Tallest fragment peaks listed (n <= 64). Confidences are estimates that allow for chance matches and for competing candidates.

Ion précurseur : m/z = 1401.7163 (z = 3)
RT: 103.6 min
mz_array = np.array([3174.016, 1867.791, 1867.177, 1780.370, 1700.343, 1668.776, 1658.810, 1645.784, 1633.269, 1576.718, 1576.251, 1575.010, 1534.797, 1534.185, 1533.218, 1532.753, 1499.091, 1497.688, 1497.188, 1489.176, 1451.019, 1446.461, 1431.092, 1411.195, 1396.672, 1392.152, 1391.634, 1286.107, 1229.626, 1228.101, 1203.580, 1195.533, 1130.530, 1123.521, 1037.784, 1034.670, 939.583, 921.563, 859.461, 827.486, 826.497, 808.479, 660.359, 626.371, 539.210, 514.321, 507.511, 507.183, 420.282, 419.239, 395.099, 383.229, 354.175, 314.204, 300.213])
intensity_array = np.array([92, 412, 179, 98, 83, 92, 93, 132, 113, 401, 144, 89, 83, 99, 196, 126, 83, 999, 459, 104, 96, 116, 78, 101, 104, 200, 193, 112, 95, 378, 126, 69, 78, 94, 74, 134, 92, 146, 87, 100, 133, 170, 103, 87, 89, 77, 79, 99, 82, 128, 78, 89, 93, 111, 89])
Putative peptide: TVLLSIQALLSAPNPDDPLANDVAEQWKTNEAQAIETAR (high)
Modifications: none
Molecular formula: C183H296N50O63
Calculated monoisotopic mass: 4202.1495 Da
Precursor mass error: -5.3 ppm
Intensity explained: 46%
Bonds covered: 13 of 38
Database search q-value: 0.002
Precursor neutral mass: 4202.127 Da
Interpreted peaks: y6 660.359, y8 +AQ 859.461, y11 +TNE 1203.580, y14 +QWK 1645.784, y22^2 1228.101, y25^2 +PDD 1391.634, y27^2 +PN 1497.188, y28^2 +A 1532.753, y29^2 +S 1576.251, b3 +TVL 314.204, b5 +LS 514.321, b8 +IQA 826.497, b9 +L 939.583, y33-17^2 1780.370, b8-18 808.479, b9-18 921.563, b10-18 1034.670, y27^2 iso1 1497.688

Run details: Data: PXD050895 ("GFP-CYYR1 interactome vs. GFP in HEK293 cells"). Sample source (organism): Homo sapiens. Experimental condition: strain: HEK293; material: cell lysate; extract: GFP-Trap affinity pull-down. The sample was digested using trypsin. Run on Q Exactive HF-X, fragmented with HCD.